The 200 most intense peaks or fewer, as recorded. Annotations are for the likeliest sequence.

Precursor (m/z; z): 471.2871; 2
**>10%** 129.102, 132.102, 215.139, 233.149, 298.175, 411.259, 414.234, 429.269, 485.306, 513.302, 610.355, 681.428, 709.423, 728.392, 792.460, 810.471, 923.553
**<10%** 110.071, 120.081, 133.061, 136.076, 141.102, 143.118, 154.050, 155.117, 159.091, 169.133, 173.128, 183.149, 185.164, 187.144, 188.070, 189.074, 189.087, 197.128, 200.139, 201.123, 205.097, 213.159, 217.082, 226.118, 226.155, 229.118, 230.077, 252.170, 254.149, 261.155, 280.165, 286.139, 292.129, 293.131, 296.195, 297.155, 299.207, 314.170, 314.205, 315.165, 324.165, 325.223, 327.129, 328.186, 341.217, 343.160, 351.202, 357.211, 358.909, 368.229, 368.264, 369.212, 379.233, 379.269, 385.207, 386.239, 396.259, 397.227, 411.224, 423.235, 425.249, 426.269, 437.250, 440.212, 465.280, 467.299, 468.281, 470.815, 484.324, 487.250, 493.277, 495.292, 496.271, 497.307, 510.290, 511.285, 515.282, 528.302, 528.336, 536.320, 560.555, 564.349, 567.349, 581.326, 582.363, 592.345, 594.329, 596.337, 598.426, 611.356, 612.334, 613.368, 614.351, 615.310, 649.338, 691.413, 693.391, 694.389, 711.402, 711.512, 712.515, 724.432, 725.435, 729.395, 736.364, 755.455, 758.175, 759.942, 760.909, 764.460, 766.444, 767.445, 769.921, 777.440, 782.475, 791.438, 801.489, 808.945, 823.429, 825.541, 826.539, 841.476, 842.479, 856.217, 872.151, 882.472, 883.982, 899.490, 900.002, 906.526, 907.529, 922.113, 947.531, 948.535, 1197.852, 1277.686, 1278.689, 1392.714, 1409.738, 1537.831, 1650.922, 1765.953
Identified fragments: 132.102 is y1, 233.149 is y2, 429.269 is y4, 528.336 is y5, 200.139 is b2, 315.165 is b3, 414.234 is b4, 513.302 is b5, 610.355 is b6, 709.423 is b7, 810.471 is b8, 215.139 is y2-18, 314.205 is y3-18, 411.259 is y4-18, 297.155 is b3-18, 495.292 is b5-18, 496.271 is b5-17, 592.345 is b6-18, 691.413 is b7-18, 792.460 is b8-18, 397.227 is b8-17^2, 386.239 is a4, 485.306 is a5, 582.363 is a6, 681.428 is a7, 782.475 is a8, 169.133 is internal-VP-28, 173.128 is internal-VT-28, 197.128 is internal-VP, 201.123 is internal-VT, 280.165 is internal-PVT-18, 286.139 is internal-ADV, 296.195 is internal-VVP, 298.175 is internal-PVT, 314.170 is internal-DVV, 385.207 is internal-ADVV, 411.224 is internal-DVVP, 611.356 is b6 isotope
Best hit: KADVVPVTL
Assignment confidence: confident
Mods: none | Chemical formula: C43H76N10O13 | Error: +0.3 ppm | Intensity explained: 70% | Cleavages seen: 7 of 8 | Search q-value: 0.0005 | Residues the ladder does not order: K1-A2

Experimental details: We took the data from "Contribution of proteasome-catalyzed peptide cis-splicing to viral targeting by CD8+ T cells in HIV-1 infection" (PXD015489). Origin (species): Homo sapiens. Experimental condition: strain: C8166; material: T cell line cells; treatment: uninfected; extract: HLA class I-bound peptides (W6/32 immunoprecipitation). Keep in mind that nobody digested this sample with a protease before measuring it. Spectra from Orbitrap Fusion Lumos.